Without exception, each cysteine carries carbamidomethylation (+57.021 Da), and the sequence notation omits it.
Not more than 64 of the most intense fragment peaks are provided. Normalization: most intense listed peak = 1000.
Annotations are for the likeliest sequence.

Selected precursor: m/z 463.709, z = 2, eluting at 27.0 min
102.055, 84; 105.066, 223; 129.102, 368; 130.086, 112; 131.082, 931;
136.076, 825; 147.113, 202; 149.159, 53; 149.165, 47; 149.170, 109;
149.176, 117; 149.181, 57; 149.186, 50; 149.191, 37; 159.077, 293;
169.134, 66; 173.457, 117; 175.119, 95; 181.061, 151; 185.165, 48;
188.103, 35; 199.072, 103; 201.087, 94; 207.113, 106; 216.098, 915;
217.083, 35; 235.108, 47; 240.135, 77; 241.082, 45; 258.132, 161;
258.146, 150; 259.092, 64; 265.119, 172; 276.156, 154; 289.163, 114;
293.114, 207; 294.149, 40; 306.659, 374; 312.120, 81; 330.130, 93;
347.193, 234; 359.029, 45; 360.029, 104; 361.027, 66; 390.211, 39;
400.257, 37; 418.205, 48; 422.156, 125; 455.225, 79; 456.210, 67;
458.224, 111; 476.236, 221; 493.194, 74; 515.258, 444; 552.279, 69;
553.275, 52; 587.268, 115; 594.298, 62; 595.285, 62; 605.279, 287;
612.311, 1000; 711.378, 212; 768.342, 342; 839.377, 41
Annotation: {"147.11": "y1", "276.16": "y2", "347.19": "y3", "476.24": "y4", "605.28": "y5", "768.34": "y6", "839.38": "y7", "159.08": "b2", "129.10": "y1-H2O", "130.09": "y1-NH3", "258.15": "y2-H2O", "458.22": "y4-H2O", "587.27": "y5-H2O", "131.08": "a2", "294.15": "a3", "312.12": "internal-EEA-H2O", "330.13": "internal-EEA", "422.16": "internal-YEE", "493.19": "internal-AYEE", "102.06": "imm. E", "136.08": "imm. Y"}
Peptide: SAYEEAEK
ID confidence: 99%
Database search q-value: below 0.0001 | Source protein: Endonuclease MutS2 (mutS2, Q8RIK8) | Stretches of unproven order: none
Probably mixed in: SQVPPEGGR [z=2] - y1 175.12, b2 216.10, y3 289.16, y4 418.21, y5 515.26, y6 612.31, y7 711.38

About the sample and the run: Sample species: Fusobacterium nucleatum subsp. nucleatum ATCC 23726. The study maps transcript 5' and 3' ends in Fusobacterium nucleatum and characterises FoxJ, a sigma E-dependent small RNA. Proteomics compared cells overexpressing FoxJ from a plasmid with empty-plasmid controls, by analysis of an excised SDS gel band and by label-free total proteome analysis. Sample conditions: strain: ATCC 23726; material: cells; genome: NZ_CP028109.1. The proteins underwent trypsin digestion. Instrument: Orbitrap Fusion, HCD.